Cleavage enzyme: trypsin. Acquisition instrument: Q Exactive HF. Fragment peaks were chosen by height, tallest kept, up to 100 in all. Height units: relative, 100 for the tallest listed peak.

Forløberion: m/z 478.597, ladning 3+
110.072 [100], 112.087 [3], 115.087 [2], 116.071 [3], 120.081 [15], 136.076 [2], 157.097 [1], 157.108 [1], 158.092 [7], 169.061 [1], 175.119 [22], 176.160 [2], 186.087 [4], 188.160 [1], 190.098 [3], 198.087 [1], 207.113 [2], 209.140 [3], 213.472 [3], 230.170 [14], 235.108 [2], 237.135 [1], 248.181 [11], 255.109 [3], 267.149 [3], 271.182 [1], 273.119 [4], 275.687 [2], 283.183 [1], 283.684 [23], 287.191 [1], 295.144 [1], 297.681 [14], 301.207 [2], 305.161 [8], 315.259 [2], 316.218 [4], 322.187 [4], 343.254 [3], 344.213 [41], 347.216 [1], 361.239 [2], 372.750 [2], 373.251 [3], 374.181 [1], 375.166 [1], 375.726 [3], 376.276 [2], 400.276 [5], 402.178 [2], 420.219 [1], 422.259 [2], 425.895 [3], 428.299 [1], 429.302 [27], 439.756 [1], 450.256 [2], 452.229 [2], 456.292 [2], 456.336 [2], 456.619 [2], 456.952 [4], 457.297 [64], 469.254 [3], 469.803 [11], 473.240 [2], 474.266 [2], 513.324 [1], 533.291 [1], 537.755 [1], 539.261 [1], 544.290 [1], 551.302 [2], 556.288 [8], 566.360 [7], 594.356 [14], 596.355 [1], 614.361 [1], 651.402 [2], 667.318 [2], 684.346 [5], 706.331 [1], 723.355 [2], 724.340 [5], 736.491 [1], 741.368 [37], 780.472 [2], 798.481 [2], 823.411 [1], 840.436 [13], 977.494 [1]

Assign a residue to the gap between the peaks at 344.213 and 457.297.
Observed difference: 113.084. Matching residue: leucine or isoleucine (L/I). Residue mass: 113.084.

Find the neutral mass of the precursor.
The expression (m/z − 1.00728) × 3 evaluates to 1432.769 Da.

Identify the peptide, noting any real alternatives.
(tmt)-NIHVGQSFFR - confident, 99%

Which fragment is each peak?
110.072	imm. H
457.297	b2
344.213	b1
741.368	y6
429.302	a2
175.119	y1
120.081	imm. F
297.681	b3^2
230.170	whole tag
594.356	b3
840.436	y7
556.288	y4
305.161	y2-NH3
158.092	y1-NH3
566.360	a3
724.340	y6-NH3
684.346	y5
186.087	internal GQ
322.187	y2
316.218	a1
273.119	internal GQS
255.109	internal GQS-H2O
267.149	internal FF-CO
375.726	b5^2
469.254	y3
112.087	imm. R-NH3
209.140	internal HV-CO
452.229	y3-NH3
235.108	internal SF
667.318	y5-NH3
207.113	internal SF-CO
723.355	y6-H2O
474.266	b7-H2O^2
823.411	y7-NH3
347.216	b4^2
539.261	y4-NH3
157.097	internal VG
157.108	y1-H2O
977.494	y8
295.144	internal FF
439.756	b6^2
237.135	internal HV

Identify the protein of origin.
Inter-alpha-trypsin inhibitor heavy chain 4 (ITIH4, A0A3Q2H3F6), residues 693 to 702.

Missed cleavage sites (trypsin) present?
Missed cleavages: none.

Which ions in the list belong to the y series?
y1, y2, y3, y4, y5, y6, y7 and y8.

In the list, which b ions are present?
b1, b2, b3, b4, b5 and b6.